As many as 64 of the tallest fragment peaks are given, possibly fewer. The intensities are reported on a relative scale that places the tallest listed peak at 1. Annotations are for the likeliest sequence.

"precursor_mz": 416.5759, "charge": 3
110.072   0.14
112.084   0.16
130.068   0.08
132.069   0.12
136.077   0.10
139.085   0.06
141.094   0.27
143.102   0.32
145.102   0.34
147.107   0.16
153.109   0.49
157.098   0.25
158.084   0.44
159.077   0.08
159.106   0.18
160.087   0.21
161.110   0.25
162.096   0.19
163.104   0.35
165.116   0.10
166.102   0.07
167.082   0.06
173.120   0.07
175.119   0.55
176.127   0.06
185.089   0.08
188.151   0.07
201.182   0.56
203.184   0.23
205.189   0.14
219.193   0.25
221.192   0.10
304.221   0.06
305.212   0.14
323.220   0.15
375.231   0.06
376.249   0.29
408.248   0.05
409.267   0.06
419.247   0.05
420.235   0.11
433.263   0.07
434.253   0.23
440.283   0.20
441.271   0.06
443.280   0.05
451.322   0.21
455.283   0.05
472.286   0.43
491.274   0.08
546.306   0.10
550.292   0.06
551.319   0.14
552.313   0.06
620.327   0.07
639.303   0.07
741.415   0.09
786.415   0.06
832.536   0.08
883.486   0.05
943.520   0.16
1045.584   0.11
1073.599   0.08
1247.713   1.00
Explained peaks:
175.119	y1
375.231	y3
472.286	y4
434.253	b1
491.274	b2
620.327	b3
1073.599	b7
1045.584	a7
305.212	intact tag
Candidates, best first:
1. (+304.21)-EGERPSLR, 90%
Mods: an iTRAQ 8-plex tag on the N-terminus | Formula: C45[13C]7H90N17[15N]O17 | Matched intensity: 16% | Bonds covered: 6 of 7 | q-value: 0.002 | Species: Homo sapiens

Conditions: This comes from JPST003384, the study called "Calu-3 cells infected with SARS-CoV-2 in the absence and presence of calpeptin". The sample originates from Homo sapiens. Recorded for this sample: strain: Calu-3; material: cells. Enzyme used for proteolysis: trypsin. Analysis was carried out on TripleTOF 5600.